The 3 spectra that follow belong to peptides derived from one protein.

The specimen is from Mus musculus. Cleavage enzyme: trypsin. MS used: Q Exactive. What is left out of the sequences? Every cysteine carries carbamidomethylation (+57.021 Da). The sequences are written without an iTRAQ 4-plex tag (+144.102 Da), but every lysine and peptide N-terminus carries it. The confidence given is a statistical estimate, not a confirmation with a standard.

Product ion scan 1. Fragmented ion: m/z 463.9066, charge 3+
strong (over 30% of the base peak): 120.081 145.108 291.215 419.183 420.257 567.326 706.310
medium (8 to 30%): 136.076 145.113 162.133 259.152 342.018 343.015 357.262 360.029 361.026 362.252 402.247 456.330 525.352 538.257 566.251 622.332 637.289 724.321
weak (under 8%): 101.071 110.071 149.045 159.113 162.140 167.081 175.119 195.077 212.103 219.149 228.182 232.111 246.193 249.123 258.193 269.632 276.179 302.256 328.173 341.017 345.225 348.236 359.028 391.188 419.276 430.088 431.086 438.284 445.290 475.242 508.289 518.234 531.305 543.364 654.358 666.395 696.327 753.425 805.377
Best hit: NCFASVFEK
Estimated confidence: very high, 99%
Alternatives: none
Fragment matches: 291.215 is y1, 120.081 is imm. F, 567.326 is y3, 706.310 is b5-H2O, 420.257 is y2, 145.108 is cleaved tag, 419.183 is b2, 402.247 is y2-H2O, 566.251 is b3, 637.289 is b4, 538.257 is a3, 724.321 is b5, 259.152 is b1, 391.188 is a2, 666.395 is y4, 753.425 is y5, 805.377 is b6-H2O, 696.327 is a5

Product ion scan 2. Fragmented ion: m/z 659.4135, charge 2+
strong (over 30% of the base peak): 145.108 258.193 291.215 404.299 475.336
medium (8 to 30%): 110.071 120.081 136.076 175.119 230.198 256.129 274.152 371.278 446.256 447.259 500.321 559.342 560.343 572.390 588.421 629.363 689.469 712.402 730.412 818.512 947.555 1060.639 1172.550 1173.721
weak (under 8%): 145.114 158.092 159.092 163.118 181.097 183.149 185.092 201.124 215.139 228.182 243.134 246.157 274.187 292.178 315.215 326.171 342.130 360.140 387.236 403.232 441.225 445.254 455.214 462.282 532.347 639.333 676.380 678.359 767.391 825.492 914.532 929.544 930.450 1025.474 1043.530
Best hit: IIEETLALK
Estimated confidence: very high, 99%
Alternatives: none
Fragment matches: 291.215 is y1, 404.299 is y2, 145.108 is cleaved tag, 475.336 is y3, 258.193 is b1, 1060.639 is y8, 947.555 is y7, 689.469 is y5, 500.321 is b3, 629.363 is b4, 712.402 is b5-H2O, 818.512 is y6, 230.198 is a1, 588.421 is y4, 730.412 is b5, 371.278 is b2, 825.492 is b6-H2O, 215.139 is internal-TL, 914.532 is b7, 929.544 is y7-H2O, 243.134 is internal-IE, 342.130 is internal-EET-H2O, 274.187 is y1-NH3, 360.140 is internal-EET

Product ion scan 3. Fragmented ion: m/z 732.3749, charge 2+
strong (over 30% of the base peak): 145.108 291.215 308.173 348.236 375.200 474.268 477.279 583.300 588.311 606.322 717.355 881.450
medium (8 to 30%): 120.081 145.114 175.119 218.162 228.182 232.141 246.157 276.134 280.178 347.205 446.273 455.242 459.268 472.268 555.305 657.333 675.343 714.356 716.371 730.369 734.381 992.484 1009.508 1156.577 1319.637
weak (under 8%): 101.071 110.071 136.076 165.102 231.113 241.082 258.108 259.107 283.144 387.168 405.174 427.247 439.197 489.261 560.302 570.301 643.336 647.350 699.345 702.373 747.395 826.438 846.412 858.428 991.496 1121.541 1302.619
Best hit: YFQFQEEGK
Estimated confidence: very high, 99%
Alternatives: none
Fragment matches: 348.236 is y2, 145.108 is cleaved tag, 291.215 is y1, 308.173 is b1, 583.300 is b3, 477.279 is y3, 588.311 is y4-H2O, 881.450 is y6, 606.322 is y4, 717.355 is y5-NH3, 276.134 is internal-FQ, 459.268 is y3-H2O, 280.178 is a1, 734.381 is y5, 992.484 is y7-NH3, 1156.577 is y8, 455.242 is b2, 120.081 is imm. F, 555.305 is a3, 716.371 is y5-H2O, 730.369 is b4, 1009.508 is y7, 136.076 is imm. Y, 702.373 is a4, 858.428 is b5, 387.168 is internal-FQE-H2O, 991.496 is y7-H2O, 101.071 is imm. Q, 427.247 is a2, 405.174 is internal-FQE, 258.108 is internal-QE

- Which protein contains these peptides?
  Actin-related protein 2/3 complex subunit 2 (Arpc2, Q9CVB6).

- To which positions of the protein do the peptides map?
  IIEETLALK (10-18), NCFASVFEK (119-127), YFQFQEEGK (128-136).

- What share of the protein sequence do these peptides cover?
  27 of 300 residues, which is 9%.